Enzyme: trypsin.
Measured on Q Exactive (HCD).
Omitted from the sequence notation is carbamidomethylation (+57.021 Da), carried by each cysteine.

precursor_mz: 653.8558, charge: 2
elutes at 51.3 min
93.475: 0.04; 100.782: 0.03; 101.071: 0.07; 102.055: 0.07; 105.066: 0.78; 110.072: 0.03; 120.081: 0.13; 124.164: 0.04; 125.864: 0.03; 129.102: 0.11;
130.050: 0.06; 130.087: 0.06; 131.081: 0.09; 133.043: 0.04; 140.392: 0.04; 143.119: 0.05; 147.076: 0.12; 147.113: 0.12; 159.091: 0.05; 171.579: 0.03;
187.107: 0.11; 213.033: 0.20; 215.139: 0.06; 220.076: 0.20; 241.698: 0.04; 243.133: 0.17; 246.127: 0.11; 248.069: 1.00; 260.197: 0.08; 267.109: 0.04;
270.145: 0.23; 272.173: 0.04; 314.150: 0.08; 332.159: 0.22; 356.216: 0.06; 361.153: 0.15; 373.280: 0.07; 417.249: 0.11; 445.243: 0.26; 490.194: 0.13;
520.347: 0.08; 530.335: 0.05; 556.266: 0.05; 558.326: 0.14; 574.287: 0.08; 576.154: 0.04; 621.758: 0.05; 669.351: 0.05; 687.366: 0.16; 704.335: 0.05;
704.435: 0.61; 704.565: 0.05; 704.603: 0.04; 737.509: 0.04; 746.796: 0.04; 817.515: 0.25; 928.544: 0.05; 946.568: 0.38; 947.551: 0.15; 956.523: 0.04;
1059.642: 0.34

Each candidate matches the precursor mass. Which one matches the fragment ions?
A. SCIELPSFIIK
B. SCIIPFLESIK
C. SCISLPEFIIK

SCIELPSFIIK, listed as A.

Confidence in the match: 99%
Identified fragments:
248.07: b2
704.44: y6
946.57: y8
1059.64: y9
445.24: internal LPSF
817.52: y7
332.16: internal PSF
220.08: a2
243.13: internal IE
361.15: b3
558.33: internal PSFII
490.19: b4
120.08: immonium F
147.11: y1
129.10: y1-H2O
314.15: internal PSF-H2O
520.35: y4
260.20: y2
373.28: y3
102.06: immonium E
215.14: internal IE-CO
130.09: y1-NH3
356.22: internal IEL
928.54: y8-H2O
133.04: immonium C(cam)